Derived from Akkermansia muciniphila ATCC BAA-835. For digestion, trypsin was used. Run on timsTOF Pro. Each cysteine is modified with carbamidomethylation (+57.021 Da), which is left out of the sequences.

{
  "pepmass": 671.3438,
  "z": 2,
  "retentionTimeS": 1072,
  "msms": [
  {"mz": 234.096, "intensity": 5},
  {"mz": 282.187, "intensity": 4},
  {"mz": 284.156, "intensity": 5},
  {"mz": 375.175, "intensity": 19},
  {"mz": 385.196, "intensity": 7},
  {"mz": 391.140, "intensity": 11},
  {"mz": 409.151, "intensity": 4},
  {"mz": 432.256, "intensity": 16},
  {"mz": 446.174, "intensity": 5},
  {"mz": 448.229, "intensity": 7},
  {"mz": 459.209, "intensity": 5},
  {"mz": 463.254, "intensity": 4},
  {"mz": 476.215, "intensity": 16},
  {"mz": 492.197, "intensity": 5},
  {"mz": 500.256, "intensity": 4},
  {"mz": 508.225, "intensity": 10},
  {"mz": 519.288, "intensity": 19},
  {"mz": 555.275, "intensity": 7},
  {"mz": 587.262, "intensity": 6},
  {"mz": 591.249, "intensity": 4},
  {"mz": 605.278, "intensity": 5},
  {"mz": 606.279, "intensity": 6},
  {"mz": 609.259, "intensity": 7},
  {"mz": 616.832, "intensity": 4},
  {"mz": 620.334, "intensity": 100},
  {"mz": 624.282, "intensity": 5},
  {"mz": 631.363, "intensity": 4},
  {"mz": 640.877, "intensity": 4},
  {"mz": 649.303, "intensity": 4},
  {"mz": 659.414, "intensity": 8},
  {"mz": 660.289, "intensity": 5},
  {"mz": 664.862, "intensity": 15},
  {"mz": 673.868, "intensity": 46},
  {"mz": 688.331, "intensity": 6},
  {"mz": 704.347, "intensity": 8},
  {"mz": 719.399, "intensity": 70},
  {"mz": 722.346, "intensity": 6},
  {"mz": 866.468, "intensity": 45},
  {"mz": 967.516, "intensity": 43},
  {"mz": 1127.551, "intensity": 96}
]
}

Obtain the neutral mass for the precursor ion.
It is 1340.673 Da, since (m/z − 1.00728) × 2 gives that value.

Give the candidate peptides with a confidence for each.
TICTFVTSSIGR
Probability correct: 99%

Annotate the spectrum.
375.18 (b3+) | 391.14 (CTF-H2O internal) | 409.15 (CTF internal) | 432.26 (y4+) | 476.22 (b4+) | 519.29 (y5+) | 555.28 (y10-H2O++) | 605.28 (b5-H2O+) | 620.33 (y6+) | 704.35 (b6-H2O+) | 719.40 (y7+) | 722.35 (b6+) | 866.47 (y8+) | 967.52 (y9+) | 1127.55 (y10+)

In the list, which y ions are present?
y4, y5, y6, y7, y8, y9 and y10.

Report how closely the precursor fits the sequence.
That is an error of -2.1 ppm, since the calculated m/z is 671.3452.

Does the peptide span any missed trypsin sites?
No.